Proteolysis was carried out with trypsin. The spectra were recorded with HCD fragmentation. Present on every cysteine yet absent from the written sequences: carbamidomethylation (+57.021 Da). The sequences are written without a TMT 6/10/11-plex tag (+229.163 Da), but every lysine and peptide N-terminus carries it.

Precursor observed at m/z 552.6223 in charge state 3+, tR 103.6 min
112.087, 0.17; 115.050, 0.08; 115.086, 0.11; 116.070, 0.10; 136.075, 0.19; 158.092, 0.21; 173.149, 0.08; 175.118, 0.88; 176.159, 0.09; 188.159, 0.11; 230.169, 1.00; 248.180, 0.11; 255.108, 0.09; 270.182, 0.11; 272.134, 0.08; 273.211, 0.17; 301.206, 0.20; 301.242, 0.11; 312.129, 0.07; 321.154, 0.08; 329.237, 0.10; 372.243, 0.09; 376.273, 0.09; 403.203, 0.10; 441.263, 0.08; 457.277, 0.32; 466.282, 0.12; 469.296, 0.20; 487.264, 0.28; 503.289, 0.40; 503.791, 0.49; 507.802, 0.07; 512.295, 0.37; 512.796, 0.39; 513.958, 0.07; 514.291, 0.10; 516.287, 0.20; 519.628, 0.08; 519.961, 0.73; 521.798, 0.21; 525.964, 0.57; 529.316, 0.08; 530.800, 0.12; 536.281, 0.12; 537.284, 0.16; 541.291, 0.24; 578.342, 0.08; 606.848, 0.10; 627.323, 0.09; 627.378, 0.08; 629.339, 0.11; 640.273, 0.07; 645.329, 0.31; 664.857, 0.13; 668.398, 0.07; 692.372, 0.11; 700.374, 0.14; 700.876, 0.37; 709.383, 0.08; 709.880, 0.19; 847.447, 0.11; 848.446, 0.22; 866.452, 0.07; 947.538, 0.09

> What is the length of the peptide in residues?
11 residues.

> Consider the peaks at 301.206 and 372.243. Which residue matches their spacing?
The gap equals 71.037 and corresponds to alanine (A), which has a residue mass of 71.037.

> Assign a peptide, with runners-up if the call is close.
AAS[Phospho]KDELGGNR
P(correct): 99%

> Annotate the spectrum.
112.09: imm R-NH3 | 158.09: y1-NH3 | 175.12: y1 | 230.17: tag ion | 272.13: y2-NH3 | 273.21: a1 | 301.21: b1 | 372.24: b2 | 403.20: y4 | 441.26: b3-H3PO4 | 457.28: b5-H3PO4++ | 516.29: y5 | 519.96: p-H3PO4+++ | 521.80: b6-H3PO4++ | 578.34: b7-H3PO4++ | 606.85: b8-H3PO4++ | 627.32: b7++ | 629.34: y10-H3PO4++ | 645.33: y6

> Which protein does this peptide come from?
PAS domain-containing protein (CHLRE_05g233650v5, A0A2K3DRY5), residues 1082 to 1092.

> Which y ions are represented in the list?
y1, y4, y5 and y6.

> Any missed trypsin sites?
It contains 1, located after K4.